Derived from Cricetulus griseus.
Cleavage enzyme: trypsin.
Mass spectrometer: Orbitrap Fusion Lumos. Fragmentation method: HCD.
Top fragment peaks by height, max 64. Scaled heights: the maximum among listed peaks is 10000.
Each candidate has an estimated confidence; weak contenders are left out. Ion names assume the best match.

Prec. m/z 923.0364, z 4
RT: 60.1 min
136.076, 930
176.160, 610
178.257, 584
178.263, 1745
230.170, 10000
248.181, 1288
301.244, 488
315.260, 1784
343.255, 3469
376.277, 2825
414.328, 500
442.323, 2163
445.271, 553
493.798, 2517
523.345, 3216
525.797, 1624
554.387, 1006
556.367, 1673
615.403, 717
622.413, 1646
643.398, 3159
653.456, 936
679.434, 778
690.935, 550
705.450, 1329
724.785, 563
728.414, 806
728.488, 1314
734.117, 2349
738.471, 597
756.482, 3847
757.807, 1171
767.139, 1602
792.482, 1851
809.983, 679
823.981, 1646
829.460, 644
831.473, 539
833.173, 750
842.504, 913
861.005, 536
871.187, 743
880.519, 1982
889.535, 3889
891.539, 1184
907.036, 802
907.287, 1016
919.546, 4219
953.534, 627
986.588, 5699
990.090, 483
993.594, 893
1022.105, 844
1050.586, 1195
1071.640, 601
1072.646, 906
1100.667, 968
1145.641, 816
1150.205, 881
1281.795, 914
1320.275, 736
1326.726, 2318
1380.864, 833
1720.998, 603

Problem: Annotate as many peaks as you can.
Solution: 376.28 is y1, 523.35 is y2, 622.41 is y3, 953.53 is y6, 1050.59 is y7, 525.80 is y7 2+, 343.26 is b1, 442.32 is b2, 556.37 is b3, 643.40 is b4, 756.48 is b5, 919.55 is b6, 1145.64 is b8, 823.98 is b11 2+, 1100.67 is b14 2+, 734.12 is b14 3+, 1150.21 is b15 2+, 767.14 is b15 3+, 842.50 is b17 3+, 1320.28 is b18 2+, 880.52 is b18 3+, 705.45 is y4-CH4SO, 792.48 is y5-CH4SO, 889.54 is y6-CH4SO, 986.59 is y7-CH4SO, 493.80 is y7-CH4SO 2+, 1326.73 is y10-CH4SO, 738.47 is b5-H2O, 315.26 is a1, 414.33 is a2, 615.40 is a4, 728.49 is a5, 907.04 is prec-CH4SO 4+, 554.39 is int(K(+229.16)PV), 653.46 is int(PVK(+229.16)V), 728.41 is int(PEGSK(+229.16)), 136.08 is Y immonium, 230.17 is cleaved tag, 907.29 is prec-CH4SO 4+ isotope

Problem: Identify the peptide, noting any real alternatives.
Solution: (+229.16)-LVNSLYPEGSK(+229.16)PVK(+229.16)VPENPPSM(+15.99)VFK(+229.16)
Certainty: high, 99%

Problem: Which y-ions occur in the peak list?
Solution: y1, y2, y3, y6 and y7.

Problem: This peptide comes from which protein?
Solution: Transgelin (Tagln, G3IAK1), residues 65 to 89.

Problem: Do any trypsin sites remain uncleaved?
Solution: Number missed: 1, directly after K14.